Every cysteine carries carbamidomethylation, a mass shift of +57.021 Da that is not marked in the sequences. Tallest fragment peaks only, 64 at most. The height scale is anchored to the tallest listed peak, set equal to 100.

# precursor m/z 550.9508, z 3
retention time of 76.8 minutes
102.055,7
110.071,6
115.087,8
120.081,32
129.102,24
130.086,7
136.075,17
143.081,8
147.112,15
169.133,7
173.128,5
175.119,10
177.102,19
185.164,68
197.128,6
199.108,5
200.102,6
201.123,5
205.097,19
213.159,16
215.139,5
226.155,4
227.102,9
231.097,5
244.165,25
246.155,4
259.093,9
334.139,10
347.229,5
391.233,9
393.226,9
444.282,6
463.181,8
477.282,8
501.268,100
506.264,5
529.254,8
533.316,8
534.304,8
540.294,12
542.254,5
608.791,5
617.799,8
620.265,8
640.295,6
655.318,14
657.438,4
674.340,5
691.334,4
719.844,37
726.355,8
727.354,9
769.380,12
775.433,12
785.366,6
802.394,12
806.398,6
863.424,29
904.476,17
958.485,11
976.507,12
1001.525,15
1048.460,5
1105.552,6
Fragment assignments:
immonium E	102.055
immonium F	120.081
y1-H2O+	129.102
y1-NH3+	130.086
y1+	147.112
a2+	185.164
b2+	213.159
y2-H2O+	226.155
y2+	244.165
int GFE	334.139
y3+	391.233
int GFEE	463.181
y4+	506.264
y11-H2O++	608.791
y11++	617.799
y12++	691.334
y13++	719.844
y14++	769.380
y7+	806.398
y8+	863.424
y9+	976.507
y10+	1105.552
Proposed peptide: IVGFEELGGKDDFPK, probability 99%
PTMs: none | Molecular formula: C76H115N17O24 | Calculated monoisotopic mass: 1649.8301 Da | Backbone bonds with an ion: 12 of 14 | Species: Marchantia polymorpha
Further peaks fit a co-eluting peptide: EDGKIDYTADFFAR (3+, m/z 549.93): y1+ 175.119, y2+ 246.155, y3+ 393.226, y4+ 540.294, y5+ 655.318, y6+ 726.355

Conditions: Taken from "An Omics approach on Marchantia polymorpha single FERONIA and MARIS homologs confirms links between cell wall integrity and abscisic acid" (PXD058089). Taxon: Marchantia polymorpha. Sample details: run type: fraction series; material: thallus with rhizoids; pooled conditions: Tak-1, Tak-2, Mpfer-1, Mpmri-1; extract: strong cation exchange fractionation; fraction: SCX fraction 7. The proteins had been digested by trypsin. Fragmentation was carried out by HCD, with Q Exactive Plus as the instrument.